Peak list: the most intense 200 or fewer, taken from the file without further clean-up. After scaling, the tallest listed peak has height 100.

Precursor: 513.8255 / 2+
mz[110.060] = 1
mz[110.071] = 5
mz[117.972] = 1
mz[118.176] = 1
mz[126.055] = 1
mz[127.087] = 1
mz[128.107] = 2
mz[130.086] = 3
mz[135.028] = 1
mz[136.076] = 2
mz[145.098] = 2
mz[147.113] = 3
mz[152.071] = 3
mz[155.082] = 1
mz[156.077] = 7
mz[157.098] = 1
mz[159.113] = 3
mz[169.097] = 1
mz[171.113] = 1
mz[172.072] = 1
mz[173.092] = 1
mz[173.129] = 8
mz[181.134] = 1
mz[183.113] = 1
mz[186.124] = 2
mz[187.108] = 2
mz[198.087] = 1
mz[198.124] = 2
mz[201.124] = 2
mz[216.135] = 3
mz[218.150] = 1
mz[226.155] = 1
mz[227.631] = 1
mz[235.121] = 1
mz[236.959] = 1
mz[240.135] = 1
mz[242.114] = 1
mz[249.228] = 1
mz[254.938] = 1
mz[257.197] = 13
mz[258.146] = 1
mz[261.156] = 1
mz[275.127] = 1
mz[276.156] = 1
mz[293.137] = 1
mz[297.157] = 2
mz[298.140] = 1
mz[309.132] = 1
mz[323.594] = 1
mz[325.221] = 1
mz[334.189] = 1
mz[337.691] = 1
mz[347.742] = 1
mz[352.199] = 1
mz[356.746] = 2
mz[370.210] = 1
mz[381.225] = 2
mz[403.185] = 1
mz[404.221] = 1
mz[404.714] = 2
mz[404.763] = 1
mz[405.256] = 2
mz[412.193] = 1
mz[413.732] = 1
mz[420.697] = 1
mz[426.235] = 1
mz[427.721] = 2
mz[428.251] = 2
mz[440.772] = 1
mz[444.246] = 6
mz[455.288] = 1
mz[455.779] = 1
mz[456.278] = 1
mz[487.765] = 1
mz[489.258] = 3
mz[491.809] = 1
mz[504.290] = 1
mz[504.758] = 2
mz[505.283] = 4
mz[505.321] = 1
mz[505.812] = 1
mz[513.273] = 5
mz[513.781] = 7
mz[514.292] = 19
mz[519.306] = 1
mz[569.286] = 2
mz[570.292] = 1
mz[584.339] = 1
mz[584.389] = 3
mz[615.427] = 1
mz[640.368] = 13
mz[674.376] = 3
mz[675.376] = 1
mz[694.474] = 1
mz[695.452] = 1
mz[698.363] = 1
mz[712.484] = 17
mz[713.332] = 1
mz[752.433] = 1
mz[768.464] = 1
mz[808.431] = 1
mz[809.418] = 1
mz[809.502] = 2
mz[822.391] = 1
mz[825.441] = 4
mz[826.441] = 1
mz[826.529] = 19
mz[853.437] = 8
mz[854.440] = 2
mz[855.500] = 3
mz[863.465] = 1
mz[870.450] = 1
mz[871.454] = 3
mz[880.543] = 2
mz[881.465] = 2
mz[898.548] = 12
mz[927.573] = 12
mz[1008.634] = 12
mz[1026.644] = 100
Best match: VTNPKRIAK [secure, 99%]
Modified residues: none; Monoisotopic mass: 1025.6346 Da; Cleavages seen: 6 of 8; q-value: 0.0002; Precursor neutral mass: 1025.636 Da
Assignments: 147.113 = y(1); 218.150 = y(2); 615.427 = y(5); 712.484 = y(6); 356.746 = y(6)++; 826.529 = y(7); 927.573 = y(8); 201.124 = b(2); 809.502 = b(7); 405.256 = b(7)++; 880.543 = b(8); 440.772 = b(8)++; 130.086 = y(1)-NH3; 695.452 = y(6)-NH3; 455.288 = y(8)-H2O++; 455.779 = y(8)-NH3++; 183.113 = b(2)-H2O; 297.157 = b(3)-H2O; 298.140 = b(3)-NH3; 173.129 = a(2); 1026.644 = parent
Likely interfering peptide: ATSKPVPAEK, 2+, precursor 514.29. Ions: 173.092 = b(2); 276.156 = y(2); 444.246 = y(4); 584.339 = b(6); 640.368 = y(6); 752.433 = b(8); 768.464 = y(7); 855.500 = y(8)

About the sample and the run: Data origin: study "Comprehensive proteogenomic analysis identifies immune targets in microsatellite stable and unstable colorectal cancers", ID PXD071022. Species: Homo sapiens. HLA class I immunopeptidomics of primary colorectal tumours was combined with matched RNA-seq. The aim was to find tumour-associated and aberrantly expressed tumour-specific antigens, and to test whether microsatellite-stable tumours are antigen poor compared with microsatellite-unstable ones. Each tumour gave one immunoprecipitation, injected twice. Recorded for this sample: material: primary tumor tissue (colon); clinical group: colorectal adenocarcinoma; extract: HLA class I peptides (W6/32 immunoprecipitation). Which protease was used? None; the peptides were measured undigested. The spectra were recorded on Orbitrap Ascend.